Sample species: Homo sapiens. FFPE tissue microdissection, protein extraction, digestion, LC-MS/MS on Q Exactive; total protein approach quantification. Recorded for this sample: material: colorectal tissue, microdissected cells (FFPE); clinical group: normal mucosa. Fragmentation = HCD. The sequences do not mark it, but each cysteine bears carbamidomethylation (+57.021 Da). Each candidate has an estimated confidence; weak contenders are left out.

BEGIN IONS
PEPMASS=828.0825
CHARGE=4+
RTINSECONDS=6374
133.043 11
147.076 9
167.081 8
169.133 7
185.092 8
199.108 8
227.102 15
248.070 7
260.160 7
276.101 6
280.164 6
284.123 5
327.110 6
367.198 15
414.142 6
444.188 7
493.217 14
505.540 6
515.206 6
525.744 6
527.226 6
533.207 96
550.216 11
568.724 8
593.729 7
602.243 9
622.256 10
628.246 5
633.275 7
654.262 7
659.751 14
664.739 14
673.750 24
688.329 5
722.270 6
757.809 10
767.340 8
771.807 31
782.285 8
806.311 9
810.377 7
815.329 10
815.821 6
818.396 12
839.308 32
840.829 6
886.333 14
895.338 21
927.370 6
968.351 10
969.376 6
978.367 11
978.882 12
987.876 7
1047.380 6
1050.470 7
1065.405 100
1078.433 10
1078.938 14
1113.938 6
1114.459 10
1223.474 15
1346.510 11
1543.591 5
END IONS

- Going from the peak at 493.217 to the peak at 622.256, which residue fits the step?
  Subtraction gives 129.039, which matches the residue mass of glutamate (E) (129.043).

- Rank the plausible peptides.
  #1 HSHYELCGDSCPVSCPSLSAPEGCESACR (confident)

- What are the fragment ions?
  1065.405: y9; 533.207: y9(2+); 839.308: y7; 771.807: b13(2+); 673.750: b11(2+); 895.338: b15(2+); 1223.474: y11; 227.102: int(PE); 886.333: b15-H2O(2+); 1078.938: b19-H2O(2+) M+1; 493.217: y4; 664.739: b11-H2O(2+); 133.043: imm C(cam); 550.216: b9(2+); 978.367: b17-H2O(2+); 815.329: b14(2+); 622.256: y5; 1078.433: b19-H2O(2+); 968.351: y8; 806.311: b14-H2O(2+); 568.724: y10(2+); 199.108: int(PE-CO); 167.081: int(PS-H2O); 185.092: int(PS); 782.285: y6; 767.340: b6; 248.070: int(SC); 593.729: b10(2+); 654.262: b5; 444.188: int(SCPV); 722.270: b12(2+); 1047.380: y9-H2O; 927.370: b7; 840.829: y15(2+); 1113.938: b20-H2O(2+); 284.123: int(PEG)

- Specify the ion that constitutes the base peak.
  m/z 1065.405 corresponds to y9, i.e. the last 9 residues (PEGCESACR), charge 1+.